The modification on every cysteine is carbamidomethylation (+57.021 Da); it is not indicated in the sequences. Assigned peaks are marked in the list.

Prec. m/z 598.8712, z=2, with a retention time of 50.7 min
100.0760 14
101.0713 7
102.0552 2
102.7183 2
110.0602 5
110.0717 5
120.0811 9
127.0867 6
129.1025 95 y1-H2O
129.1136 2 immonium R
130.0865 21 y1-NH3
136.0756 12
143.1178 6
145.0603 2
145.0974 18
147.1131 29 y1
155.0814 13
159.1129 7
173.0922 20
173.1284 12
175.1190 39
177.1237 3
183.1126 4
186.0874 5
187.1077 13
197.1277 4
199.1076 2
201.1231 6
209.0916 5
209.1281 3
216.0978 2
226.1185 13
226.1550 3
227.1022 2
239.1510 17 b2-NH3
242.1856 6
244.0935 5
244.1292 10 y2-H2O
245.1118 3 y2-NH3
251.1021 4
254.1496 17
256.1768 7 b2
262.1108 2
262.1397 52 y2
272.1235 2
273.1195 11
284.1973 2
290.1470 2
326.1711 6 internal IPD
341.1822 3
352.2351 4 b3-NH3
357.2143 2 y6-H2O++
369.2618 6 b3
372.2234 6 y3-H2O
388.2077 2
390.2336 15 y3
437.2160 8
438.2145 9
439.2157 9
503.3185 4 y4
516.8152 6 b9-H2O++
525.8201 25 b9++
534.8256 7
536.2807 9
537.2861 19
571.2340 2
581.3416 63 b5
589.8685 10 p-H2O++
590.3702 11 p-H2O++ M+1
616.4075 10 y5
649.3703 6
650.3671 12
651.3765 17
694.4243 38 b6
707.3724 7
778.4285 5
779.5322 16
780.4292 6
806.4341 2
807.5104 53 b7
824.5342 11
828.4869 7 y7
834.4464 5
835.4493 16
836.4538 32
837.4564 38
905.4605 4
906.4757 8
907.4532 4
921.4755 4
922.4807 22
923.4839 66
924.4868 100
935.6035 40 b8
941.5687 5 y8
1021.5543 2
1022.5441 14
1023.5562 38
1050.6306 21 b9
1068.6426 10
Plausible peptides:
1) VRIPDILKDK: 0.99
Formula: C54H97N15O15 | Theoretical neutral mass: 1195.7289 Da | Bonds covered: 7 of 9 | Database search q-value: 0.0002 | Protein match: Exosporium glycoprotein (bclA1, Q18D69) | Residues: 50-59 | Measured neutral mass: 1195.728 Da

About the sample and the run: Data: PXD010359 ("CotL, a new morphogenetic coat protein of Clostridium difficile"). The sample was obtained from Clostridioides difficile 630. Recorded for this sample: strain: 630; material: spores; extract: total spore proteins, urea 8 M. Proteins were subjected to digestion with trypsin. The spectra come from Q Exactive HF, and fragmentation was by HCD.